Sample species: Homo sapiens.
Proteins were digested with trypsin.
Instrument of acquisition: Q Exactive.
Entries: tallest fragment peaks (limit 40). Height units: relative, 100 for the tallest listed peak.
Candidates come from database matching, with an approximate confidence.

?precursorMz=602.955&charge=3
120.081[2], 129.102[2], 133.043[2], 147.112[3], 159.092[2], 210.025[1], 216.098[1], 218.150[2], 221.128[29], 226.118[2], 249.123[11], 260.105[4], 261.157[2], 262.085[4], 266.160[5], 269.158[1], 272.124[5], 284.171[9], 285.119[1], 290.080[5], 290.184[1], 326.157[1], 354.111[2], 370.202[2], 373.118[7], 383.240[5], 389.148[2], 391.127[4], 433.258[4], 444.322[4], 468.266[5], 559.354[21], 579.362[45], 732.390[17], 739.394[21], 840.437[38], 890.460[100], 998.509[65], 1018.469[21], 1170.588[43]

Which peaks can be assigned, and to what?
147.112 is y1 +K, 284.171 is y2 +H, 383.240 is y3 +V, 579.362 is y5 +PV, 290.184 is y5++, 739.394 is y6 +C[Carbamidomethyl], 370.202 is y6++, 840.437 is y7 +T, 998.509 is y9 +SA, 1170.588 is y11 +TA, 249.123 is b2 +TF, 129.102 is y1-H2O, 266.160 is y2-H2O, 221.128 is a2, 260.105 is int VC[Carbamidomethyl], 262.085 is int TC[Carbamidomethyl], 290.080 is int C[Carbamidomethyl]E, 373.118 is int C[Carbamidomethyl]ET-H2O, 389.148 is int VC[Carbamidomethyl]E, 391.127 is int C[Carbamidomethyl]ET, 433.258 is int PVVH, 120.081 is Imm-F, 133.043 is Imm-C(cam)

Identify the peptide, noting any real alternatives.
TFVC[Carbamidomethyl]ETASATC[Carbamidomethyl]PVVHK
Posterior probability: 99%
Alternative assignments: none found

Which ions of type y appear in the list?
y1, y2, y3, y5, y6, y7, y9 and y11.

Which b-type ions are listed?
b2.

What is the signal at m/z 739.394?
Identity of m/z 739.394: y6 - the last 6 residues (CPVVHK), charge 1+.